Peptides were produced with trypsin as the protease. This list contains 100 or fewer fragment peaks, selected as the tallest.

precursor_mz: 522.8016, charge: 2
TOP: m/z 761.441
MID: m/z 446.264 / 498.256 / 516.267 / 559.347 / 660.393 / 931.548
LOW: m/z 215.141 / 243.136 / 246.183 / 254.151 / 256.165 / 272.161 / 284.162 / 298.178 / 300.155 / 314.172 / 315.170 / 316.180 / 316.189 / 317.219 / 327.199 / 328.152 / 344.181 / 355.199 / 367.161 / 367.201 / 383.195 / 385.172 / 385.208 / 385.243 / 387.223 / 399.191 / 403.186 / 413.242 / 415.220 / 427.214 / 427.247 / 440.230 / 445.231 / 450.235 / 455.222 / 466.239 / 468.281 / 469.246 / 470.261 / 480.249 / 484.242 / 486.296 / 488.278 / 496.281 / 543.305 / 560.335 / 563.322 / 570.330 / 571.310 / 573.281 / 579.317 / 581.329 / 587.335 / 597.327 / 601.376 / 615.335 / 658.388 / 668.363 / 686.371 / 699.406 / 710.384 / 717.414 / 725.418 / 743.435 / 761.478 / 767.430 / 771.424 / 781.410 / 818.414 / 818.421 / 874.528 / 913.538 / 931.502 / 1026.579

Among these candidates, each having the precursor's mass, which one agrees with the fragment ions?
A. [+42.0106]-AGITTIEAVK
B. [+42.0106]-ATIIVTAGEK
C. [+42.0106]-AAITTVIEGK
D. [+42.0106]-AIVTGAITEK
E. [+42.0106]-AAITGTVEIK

A
Matches among the b and y ions: 10 for A, 2 for B, 3 for C, 2 for D and 2 for E.

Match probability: 99%
Ions assigned:
215.141	int IT
243.136	int IE
246.183	y2
254.151	int GIT-H2O
256.165	a3
272.161	int GIT
284.162	b3
298.178	int ITT-H2O
300.155	int EAV
314.172	int IEA
316.189	int ITT
317.219	y3
344.181	int TIE
367.201	b4-H2O
385.208	b4
413.242	int IEAV
415.220	int TIEA
445.231	int TTIE
446.264	y4
559.347	y5
581.329	b6-H2O
660.393	y6
743.435	y7-H2O
761.441	y7
781.410	b8-H2O
874.528	y8
913.538	y9-H2O
931.548	y9